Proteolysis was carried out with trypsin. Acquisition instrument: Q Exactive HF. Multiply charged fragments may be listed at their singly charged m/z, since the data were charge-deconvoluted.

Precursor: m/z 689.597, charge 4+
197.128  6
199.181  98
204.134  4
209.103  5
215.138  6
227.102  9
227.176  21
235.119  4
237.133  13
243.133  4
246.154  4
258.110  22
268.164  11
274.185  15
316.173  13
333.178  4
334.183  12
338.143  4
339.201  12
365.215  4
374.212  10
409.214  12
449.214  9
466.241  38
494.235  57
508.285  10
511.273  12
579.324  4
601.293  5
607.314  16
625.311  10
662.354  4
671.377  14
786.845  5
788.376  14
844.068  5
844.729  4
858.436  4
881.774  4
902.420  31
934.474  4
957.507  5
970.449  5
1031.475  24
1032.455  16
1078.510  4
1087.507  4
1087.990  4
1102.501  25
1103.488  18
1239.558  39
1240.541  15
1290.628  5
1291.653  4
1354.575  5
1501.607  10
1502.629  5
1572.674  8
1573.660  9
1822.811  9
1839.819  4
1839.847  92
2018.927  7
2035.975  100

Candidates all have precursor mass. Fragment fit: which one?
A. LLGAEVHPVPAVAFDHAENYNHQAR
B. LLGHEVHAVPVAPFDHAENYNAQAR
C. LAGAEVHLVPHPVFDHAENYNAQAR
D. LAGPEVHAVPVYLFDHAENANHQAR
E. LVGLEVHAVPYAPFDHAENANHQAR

Answer: A
Matched ions (b and y): 15 for A, 3 for B, 2 for C, 5 for D and 4 for E.

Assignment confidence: high, 99%
Fragment ions: int(PV) at 197.128 | a2 at 199.181 | int(HA) at 209.103 | b2 at 227.176 | int(HP) at 235.119 | int(VH) at 237.133 | y2 at 246.154 | int(GAE) at 258.110 | int(VPA) at 268.164 | int(HAE) at 338.143 | int(PAVA) at 339.201 | int(PVPA) at 365.215 | y3 at 374.212 | y4 at 511.273 | int(PAVAFD) at 601.293 | y5 at 625.311 | y13^2 at 786.845 | y6 at 788.376 | y7 at 902.420 | y8 at 1031.475 | y19-NH3^2 at 1078.510 | y9 at 1102.501 | y10 at 1239.558 | y11 at 1354.575 | y13 at 1572.674 | y16-NH3 at 1822.811 | y16 at 1839.847 | y18-NH3 at 2018.927 | y18 at 2035.975